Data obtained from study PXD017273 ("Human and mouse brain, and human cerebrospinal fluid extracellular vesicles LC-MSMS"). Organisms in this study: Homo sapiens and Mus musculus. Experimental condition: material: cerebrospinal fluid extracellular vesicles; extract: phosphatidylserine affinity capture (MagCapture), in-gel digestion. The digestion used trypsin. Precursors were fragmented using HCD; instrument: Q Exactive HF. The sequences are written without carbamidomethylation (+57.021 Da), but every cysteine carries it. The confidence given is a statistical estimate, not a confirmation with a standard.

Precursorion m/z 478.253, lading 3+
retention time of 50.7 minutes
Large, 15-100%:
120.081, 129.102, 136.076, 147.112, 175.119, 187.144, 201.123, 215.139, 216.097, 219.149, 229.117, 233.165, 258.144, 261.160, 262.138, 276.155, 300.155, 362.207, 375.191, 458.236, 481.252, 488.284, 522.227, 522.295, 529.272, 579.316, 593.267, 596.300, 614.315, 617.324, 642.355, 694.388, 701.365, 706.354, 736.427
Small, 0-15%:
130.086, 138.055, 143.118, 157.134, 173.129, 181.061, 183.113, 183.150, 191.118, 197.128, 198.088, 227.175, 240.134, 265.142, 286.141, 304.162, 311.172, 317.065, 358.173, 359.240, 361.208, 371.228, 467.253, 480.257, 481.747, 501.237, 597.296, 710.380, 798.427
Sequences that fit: {"LDAVNTLLAM(+15.99)AER": 0.99}
Elemental formula: C60H105N17O21S | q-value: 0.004 | Protein: Myoferlin (MYOF, Q9NZM1) | Location: 654-666 | Order not fixed by the main ion series: L1-D2, V4-T6, M10-A11
Interpreted peaks: y6-64 642.355 | y5-64 529.272 | y5 593.267 | y6 706.354 | y1 175.119 | b3 300.155 | y4 522.227 | b2 229.117 | y4-64 458.236 | b6-18 596.300 | a2 201.123 | b6 614.315 | internal DAV 286.141 | y2 304.162 | b6-17 597.296 | b7-17 710.380 | y3-17 358.173